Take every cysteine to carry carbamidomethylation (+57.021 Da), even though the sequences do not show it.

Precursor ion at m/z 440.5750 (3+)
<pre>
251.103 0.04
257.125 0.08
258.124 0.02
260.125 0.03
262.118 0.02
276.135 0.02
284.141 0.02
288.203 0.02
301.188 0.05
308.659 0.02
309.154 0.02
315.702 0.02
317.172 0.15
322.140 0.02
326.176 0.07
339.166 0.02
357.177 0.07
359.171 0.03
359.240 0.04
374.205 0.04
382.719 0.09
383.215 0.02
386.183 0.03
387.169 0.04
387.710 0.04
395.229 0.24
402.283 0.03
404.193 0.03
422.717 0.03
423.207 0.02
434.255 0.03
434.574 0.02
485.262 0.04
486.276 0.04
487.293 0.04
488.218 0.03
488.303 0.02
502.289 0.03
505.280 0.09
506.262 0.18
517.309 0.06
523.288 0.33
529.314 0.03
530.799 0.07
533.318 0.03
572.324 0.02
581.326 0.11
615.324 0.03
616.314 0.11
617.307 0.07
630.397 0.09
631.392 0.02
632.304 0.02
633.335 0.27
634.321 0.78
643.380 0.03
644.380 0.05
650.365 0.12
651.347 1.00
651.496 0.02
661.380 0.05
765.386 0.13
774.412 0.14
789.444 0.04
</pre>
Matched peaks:
y3 +MRK: 434.26
y4 +V: 533.32
y5 +Q: 661.38
y6 +Q: 789.44
y6 2+: 395.23
y8 2+ +TL: 502.29
y9 2+ +G: 530.80
y10 2+ +T: 581.33
b3 +SAT: 260.13
y10-H2O 2+: 572.32
parent-H2O 3+: 434.57
Match: SATGTLQQVMRK
Reliability: 0.90
Modified residues: none
Chemical formula: C54H98N18O18S
Calculated mass: 1318.7027 Da
Intensity explained: 12%
Backbone bonds with an ion: 7 of 11
Protein match: Uncharacterized protein (MXAN_2454, Q1D9J9)

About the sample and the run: The material is from Myxococcus xanthus DK 1622. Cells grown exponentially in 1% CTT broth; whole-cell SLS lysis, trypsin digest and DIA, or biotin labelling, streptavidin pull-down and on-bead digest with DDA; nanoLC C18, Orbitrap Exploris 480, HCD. Experimental condition: strain: DK1622 background; material: cells. The protease used was trypsin. Spectra were recorded on Orbitrap Exploris 480 using HCD fragmentation.